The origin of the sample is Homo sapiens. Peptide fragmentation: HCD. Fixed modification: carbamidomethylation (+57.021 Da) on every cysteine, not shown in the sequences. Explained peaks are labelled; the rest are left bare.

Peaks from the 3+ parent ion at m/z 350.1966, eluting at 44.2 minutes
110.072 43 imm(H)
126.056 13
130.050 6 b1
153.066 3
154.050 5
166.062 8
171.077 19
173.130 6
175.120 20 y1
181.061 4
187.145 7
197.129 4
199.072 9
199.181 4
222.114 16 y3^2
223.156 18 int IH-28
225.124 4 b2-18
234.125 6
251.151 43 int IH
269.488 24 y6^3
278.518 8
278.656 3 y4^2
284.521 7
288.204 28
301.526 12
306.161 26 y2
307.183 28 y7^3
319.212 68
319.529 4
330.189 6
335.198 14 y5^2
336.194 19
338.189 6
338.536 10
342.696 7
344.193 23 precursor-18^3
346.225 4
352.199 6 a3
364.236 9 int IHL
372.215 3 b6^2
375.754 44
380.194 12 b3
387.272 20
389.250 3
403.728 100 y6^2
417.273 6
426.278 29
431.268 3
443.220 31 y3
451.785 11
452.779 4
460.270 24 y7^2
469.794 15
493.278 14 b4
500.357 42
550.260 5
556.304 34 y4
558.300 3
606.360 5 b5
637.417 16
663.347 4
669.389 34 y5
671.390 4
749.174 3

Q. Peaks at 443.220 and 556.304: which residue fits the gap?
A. The residue matching the gap of 113.084 is leucine or isoleucine (L/I), residue mass 113.084.

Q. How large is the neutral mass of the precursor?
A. 1047.568 Da, found by subtracting 1.00728 from the m/z and multiplying the difference by 3.

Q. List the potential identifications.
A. (ac)-SIHLIHMR
P(correct): 99%